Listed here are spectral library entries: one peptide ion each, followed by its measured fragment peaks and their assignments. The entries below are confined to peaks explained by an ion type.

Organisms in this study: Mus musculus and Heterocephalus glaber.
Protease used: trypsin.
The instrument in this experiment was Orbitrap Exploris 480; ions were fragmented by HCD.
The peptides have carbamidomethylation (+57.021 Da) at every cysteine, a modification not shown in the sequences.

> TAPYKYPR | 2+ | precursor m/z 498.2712
peak 112.087 / 1.2 <imm. R-NH3>
peak 136.076 / 6.3 <imm. Y>
peak 145.097 / 38.1 <a2>
peak 158.093 / 1.9 <y1-NH3>
peak 173.092 / 14.1 <b2>
peak 175.119 / 11.3 <y1>
peak 233.129 / 25.2 <int PY-CO>
peak 255.147 / 1.6 <y2-NH3>
peak 261.124 / 10.7 <int PY>
peak 270.149 / 1.6 <b3>
peak 272.173 / 8.0 <y2>
peak 282.171 / 1.3 <y4^2+>
peak 292.168 / 3.5 <int YK>
peak 363.702 / 7.3 <y5^2+>
peak 389.222 / 3.7 <int PYK>
peak 412.227 / 100.0 <y6^2+>
peak 415.195 / 1.5 <b4-H2O>
peak 433.212 / 3.6 <b4>
peak 435.236 / 27.6 <y3>
peak 447.746 / 11.7 <y7^2+>
peak 489.261 / 1.6 <parent-H2O^2+>
peak 563.330 / 59.1 <y4>
peak 724.362 / 3.6 <b6>
peak 726.394 / 54.7 <y5>
peak 823.446 / 72.2 <y6>
peak 894.487 / 1.4 <y7>
Posterior probability: 0.99